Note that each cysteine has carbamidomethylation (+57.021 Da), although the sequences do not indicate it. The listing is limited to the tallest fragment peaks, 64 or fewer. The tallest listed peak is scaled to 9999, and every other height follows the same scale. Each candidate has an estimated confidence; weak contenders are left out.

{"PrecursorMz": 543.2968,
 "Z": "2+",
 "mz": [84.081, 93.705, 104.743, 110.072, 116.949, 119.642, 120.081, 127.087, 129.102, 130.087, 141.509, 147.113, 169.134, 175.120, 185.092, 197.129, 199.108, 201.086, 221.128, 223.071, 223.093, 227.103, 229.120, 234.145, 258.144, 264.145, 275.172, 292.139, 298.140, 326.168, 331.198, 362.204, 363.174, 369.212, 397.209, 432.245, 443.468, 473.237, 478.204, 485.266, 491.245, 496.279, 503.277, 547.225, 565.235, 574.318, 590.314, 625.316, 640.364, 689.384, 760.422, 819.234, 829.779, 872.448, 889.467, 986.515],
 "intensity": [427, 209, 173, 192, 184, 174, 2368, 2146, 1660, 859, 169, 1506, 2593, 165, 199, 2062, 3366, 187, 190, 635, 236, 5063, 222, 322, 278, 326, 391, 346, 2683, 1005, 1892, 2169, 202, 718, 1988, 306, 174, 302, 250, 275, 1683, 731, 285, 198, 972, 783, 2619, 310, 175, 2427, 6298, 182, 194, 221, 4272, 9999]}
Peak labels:
* 986.515 = y9+
* 760.422 = y7+
* 227.103 = int. PE
* 889.467 = y8+
* 199.108 = int. PE-CO
* 298.140 = int. PEA
* 590.314 = y5+
* 169.134 = a2+
* 689.384 = y6+
* 362.204 = y3+
* 197.129 = b2+
* 397.209 = b4+
* 491.245 = y4+
* 129.102 = y1-H2O+
* 147.113 = y1+
* 326.168 = b3+
* 130.087 = y1-NH3+
* 496.279 = b5+
* 369.212 = a4+
* 84.081 = immonium K-NH3
* 275.172 = y2+
* 625.316 = int. PEAVVE
* 473.237 = y4-H2O+
* 258.144 = y2-NH3+
* 229.120 = int. VE
* 872.448 = y8-NH3+
* 201.086 = int. EA
Sequences that fit:
1. VPEAVVESQK: 99%
Modified residues: none
Molecular formula: C47H80N12O17
Theoretical neutral mass: 1084.5764 Da
Error: +2.4 ppm
Share of listed intensity explained: 80%
Bond coverage: 9 of 9
Observed mass: 1084.579 Da
Order not shown by the fragments: none

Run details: Sample: Verticillium dahliae JR2. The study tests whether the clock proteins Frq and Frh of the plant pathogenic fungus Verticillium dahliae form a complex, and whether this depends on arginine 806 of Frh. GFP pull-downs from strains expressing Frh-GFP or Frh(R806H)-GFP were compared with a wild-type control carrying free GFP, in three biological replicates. Sample details: strain: JR2; material: mycelium; medium: simulated xylem medium; time: 2 days; extract: GFP pull-down eluate. Enzymatic digestion was performed using trypsin. Note that the instrument was Q Exactive HF. Processing: isotope clusters collapsed and converted to charge 1; other peaks left as measured.